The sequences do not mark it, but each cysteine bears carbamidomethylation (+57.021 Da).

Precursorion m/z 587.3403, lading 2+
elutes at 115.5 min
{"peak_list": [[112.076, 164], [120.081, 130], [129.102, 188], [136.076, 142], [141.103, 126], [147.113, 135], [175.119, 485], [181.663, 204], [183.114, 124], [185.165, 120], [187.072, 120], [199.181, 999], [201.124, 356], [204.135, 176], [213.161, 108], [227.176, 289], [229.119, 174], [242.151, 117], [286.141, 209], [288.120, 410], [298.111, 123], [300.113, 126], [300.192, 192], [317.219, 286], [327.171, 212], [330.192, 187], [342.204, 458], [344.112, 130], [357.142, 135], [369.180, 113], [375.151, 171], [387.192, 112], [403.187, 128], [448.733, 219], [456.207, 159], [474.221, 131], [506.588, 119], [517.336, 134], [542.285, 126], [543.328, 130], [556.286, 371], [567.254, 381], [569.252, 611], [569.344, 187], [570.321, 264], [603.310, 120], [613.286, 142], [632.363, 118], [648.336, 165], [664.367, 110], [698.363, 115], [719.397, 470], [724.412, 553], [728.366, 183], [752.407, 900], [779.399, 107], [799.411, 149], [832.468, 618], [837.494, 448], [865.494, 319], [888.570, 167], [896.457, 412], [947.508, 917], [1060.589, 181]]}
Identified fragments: 199.181: a2, 947.508: y9, 719.397: y7, 342.204: b3, 227.176: b2, 317.219: y3, 300.192: y3-NH3, 129.102: y1-H2O, 1060.589: y10, 204.135: y2, 147.113: y1, 517.336: y5, 632.363: y6
ID: LLDISDSILGK, very strong
Mods: none
Molecular formula: C52H92N12O18
Monoisotopic mass: 1172.6653 Da
Precursor mass error: +0.7 ppm
Matched intensity: 28%
Bond coverage: 9 of 10
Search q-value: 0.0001
From protein: NADH-quinone oxidoreductase subunit F (nuoF, P9WIV7)
Organism: Mycobacterium tuberculosis
Neutral mass: 1172.666 Da
Residues the ladder does not order: S7-I8

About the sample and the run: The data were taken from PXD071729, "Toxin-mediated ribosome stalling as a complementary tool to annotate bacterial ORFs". Species of origin: Mycobacterium tuberculosis H37Rv. The enzyme used for digestion was trypsin. Instrument used: Orbitrap Eclipse.